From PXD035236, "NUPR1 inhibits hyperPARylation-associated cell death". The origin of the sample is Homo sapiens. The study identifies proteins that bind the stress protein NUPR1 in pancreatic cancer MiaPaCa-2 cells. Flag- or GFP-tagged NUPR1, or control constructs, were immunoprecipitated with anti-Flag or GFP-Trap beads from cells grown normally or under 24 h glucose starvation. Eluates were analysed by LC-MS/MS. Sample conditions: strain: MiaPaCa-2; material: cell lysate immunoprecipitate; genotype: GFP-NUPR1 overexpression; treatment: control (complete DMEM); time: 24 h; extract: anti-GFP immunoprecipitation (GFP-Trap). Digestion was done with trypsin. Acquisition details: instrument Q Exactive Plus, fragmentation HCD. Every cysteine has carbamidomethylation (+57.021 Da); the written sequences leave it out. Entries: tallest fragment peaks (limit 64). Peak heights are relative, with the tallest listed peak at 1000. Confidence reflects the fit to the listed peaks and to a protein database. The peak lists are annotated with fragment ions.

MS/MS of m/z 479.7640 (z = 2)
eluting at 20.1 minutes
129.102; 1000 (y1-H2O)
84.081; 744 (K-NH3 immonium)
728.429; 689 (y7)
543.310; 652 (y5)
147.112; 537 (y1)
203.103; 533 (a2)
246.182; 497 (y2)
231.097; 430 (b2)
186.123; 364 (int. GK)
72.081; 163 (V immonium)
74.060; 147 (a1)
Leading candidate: TEGKPAEVK
Confidence: 0.99
Modified residues: none
Elemental formula: C41H71N11O15
Error: +0.4 ppm
Explained intensity: 100%
Bond coverage: 4 of 8
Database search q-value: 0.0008
Species: Homo sapiens